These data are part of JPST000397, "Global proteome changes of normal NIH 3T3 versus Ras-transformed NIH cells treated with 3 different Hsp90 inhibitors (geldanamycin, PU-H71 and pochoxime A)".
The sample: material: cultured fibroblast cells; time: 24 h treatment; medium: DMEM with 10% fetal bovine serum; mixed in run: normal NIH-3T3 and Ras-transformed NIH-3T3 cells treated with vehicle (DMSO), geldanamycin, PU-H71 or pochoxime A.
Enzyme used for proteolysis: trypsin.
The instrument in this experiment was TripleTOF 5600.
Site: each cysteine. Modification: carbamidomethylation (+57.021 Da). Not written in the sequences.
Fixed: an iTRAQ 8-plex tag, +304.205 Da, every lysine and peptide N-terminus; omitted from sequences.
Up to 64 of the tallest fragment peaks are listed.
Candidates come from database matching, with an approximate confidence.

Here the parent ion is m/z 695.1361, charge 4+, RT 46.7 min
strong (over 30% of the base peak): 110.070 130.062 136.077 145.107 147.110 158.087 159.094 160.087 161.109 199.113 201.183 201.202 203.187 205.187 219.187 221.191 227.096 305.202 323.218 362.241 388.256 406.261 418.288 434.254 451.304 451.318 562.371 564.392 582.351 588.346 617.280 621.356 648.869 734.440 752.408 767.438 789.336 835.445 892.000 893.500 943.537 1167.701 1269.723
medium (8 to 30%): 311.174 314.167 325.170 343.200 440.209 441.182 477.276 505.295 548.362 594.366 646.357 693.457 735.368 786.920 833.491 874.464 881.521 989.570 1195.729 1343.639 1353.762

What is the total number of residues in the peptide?
It contains 15 residues.

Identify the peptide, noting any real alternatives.
  EATEKEFEPLLNWMK [secure, 99%]

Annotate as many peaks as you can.
451.318 [y1 +K]; 582.351 [y2 +M]; 434.254 [b1 +E]; 505.295 [b2 +A]; 735.368 [b4 +TE]; 1167.701 [b5 +K]; 648.869 [b6^2 +E]; 786.920 [b8^2 +FE]; 835.445 [b9^2 +P]; 892.000 [b10^2 +L]; 406.261 [a1]; 159.094 [W immonium]

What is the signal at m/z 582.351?
The peak at m/z 582.351 is the ion y2, which here means the last 2 residues (MK), charge 1+.

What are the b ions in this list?
b1, b2, b4, b5, b6, b8, b9 and b10.

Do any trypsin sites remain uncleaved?
The sequence shows 1: after K5.

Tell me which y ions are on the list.
y1 and y2.